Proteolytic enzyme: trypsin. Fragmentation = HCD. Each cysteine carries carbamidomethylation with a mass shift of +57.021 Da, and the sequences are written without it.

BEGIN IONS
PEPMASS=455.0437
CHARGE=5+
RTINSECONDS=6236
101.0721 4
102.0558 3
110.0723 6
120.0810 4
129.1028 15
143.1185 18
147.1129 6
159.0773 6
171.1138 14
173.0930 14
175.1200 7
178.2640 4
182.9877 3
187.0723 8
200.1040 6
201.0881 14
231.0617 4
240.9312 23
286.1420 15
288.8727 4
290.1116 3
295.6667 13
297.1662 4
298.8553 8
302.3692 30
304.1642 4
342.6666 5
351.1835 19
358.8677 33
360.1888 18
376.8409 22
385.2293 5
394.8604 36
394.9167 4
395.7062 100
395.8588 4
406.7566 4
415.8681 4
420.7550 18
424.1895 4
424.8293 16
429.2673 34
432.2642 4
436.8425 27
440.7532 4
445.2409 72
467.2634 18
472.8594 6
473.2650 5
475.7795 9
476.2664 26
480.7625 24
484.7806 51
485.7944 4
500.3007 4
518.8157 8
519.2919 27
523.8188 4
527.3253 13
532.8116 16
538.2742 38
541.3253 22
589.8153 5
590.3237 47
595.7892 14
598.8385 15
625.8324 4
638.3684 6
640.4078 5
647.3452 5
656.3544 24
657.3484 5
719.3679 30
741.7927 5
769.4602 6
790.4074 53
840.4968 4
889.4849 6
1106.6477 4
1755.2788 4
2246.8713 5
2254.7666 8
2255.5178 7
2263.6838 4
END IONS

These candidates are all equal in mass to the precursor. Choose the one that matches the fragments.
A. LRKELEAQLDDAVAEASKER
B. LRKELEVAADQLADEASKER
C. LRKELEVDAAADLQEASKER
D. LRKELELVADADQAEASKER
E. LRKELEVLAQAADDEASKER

A

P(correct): 0.99
Annotation: {"101.0721": "imm(Q)", "102.0558": "imm(E)", "143.1185": "int AV-CO", "159.0773": "int AS", "171.1138": "int AV", "173.0930": "int EA-CO", "175.1200": "y1+", "187.0723": "int DA", "200.1040": "int AQ", "201.0881": "int EA", "231.0617": "int DD", "286.1420": "int DAV", "295.6667": "y5++", "297.1662": "y8+++", "304.1642": "y2+", "351.1835": "y6-H2O++", "360.1888": "y6++", "385.2293": "b6++", "395.7062": "y7++", "420.7550": "b7++", "432.2642": "y3+", "445.2409": "y8++", "475.7795": "b8-H2O++", "476.2664": "b8-NH3++", "480.7625": "y9++", "484.7806": "b8++", "519.2919": "y4+", "527.3253": "b4+", "532.8116": "b9-NH3++", "538.2742": "y10++", "541.3253": "b9++", "590.3237": "y5+", "595.7892": "y11++", "598.8385": "b10++", "640.4078": "b5+", "647.3452": "b11-H2O++", "656.3544": "b11++", "719.3679": "y6+", "769.4602": "b6+", "790.4074": "y7+", "840.4968": "b7+", "889.4849": "y8+"}